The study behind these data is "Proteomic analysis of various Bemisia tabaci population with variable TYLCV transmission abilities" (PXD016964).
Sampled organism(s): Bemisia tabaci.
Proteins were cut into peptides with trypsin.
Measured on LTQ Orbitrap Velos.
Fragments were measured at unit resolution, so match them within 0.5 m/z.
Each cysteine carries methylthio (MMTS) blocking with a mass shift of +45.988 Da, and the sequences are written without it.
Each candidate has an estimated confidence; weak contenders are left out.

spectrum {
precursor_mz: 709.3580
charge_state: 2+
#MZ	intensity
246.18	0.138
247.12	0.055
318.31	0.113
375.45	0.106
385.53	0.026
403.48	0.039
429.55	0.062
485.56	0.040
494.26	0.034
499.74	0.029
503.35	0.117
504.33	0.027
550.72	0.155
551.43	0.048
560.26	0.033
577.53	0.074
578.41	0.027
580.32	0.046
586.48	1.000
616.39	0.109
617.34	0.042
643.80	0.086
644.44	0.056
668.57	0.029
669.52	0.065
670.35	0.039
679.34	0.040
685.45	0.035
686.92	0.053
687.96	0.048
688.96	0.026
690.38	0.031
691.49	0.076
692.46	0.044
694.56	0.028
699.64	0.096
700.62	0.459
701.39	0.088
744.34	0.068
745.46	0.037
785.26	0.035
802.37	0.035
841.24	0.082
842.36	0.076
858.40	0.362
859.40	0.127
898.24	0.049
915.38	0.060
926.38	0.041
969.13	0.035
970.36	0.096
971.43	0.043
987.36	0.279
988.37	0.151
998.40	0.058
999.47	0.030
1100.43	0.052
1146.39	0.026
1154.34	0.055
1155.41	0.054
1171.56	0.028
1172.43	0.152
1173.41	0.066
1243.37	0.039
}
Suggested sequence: MDALENQLKEAR
Reliability: near certain
Lower-ranked matches: -
Modifications: none
Chemical formula: C58H100N18O21S
Theoretical neutral mass: 1416.7031 Da
Backbone bonds with an ion: 10 of 11
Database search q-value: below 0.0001
Observed mass: 1416.701 Da
Order not fixed by the main ion series: A11-R12
Peak identities:
y10 2+ 586.48
precursor-H2O 2+ 700.62
y7 858.40
y8 987.36
y9 2+ 550.72
b10 1172.43
y8 13C 988.37
y2 246.18
y7 13C 859.40
y4 503.35
b3 318.31
y5 616.39
y3 375.45
y8-NH3 970.36
y11 2+ 643.80
y6 744.34
b10 13C 1173.41
b8 915.38
y8-NH3 13C 971.43
y5 13C 617.34
y6 13C 745.46
b7-NH3 785.26
b7 802.37
b5 560.26
y10 1171.56
y4 13C 504.33